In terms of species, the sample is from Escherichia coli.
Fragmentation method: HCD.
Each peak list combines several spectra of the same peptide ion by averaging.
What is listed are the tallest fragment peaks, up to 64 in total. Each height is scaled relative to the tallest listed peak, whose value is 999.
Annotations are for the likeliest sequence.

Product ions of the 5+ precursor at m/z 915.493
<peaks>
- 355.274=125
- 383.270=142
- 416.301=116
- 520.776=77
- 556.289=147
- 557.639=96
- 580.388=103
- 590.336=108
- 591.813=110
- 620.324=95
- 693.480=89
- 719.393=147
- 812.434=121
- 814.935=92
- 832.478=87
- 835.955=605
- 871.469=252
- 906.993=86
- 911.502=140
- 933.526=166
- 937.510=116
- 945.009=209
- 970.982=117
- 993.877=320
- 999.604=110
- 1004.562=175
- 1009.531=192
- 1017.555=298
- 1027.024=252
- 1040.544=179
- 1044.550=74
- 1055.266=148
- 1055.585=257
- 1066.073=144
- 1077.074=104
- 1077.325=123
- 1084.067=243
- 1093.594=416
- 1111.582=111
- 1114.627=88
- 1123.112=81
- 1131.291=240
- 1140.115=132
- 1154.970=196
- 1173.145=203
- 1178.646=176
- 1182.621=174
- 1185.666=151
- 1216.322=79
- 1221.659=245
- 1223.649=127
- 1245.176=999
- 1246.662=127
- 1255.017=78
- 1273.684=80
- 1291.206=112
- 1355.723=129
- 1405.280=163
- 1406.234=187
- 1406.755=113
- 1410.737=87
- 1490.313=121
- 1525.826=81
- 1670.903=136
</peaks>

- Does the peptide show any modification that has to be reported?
  No modifications to list.

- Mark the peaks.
  416.301 (y3+ +KLR), 999.604 (y8+), 1114.627 (y9+ +D), 1185.666 (y10+ +A), 1670.903 (y14+), 835.955 (y14++), 557.639 (y14+++), 871.469 (y15++ +A), 945.009 (y16++ +F), 1009.531 (y17++ +E), 1066.073 (y18++ +L), 1173.145 (y20++ +TL), 1291.206 (y22++ +HV), 1355.723 (y23++ +E), 1490.313 (y26++ +GIV), 993.877 (y26+++), 1525.826 (y27++ +A), 1017.555 (y27+++), 1093.594 (y29+++ +DL), 1131.291 (y30+++ +I), 1154.970 (y31+++ +A), 1178.646 (y32+++ +A), 1221.659 (y33+++ +E), 1273.684 (y35+++ +GV), 383.270 (b4+), 812.434 (b10+), 911.502 (b11+ +V), 1040.544 (b12+ +E), 1111.582 (b13+ +A), 1182.621 (b14+ +A), 1410.737 (b16+ +ID), 355.274 (a4+)

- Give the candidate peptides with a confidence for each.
  VAVIGGGNSGVEAAIDLAGIVEHVTLLEFAPEMKADQVLQDKLR
Est. probability: 99%

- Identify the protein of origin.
  Alkyl hydroperoxide reductase subunit F (ahpF, P35340), residues 358 to 401.

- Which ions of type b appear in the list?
  b4, b10, b11, b12, b13, b14 and b16.

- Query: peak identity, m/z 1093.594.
  For m/z 1093.594, the assignment is y29+++: the last 29 residues (DLAGIVEHVTLLEFAPEMKADQVLQDKLR), charge 3+.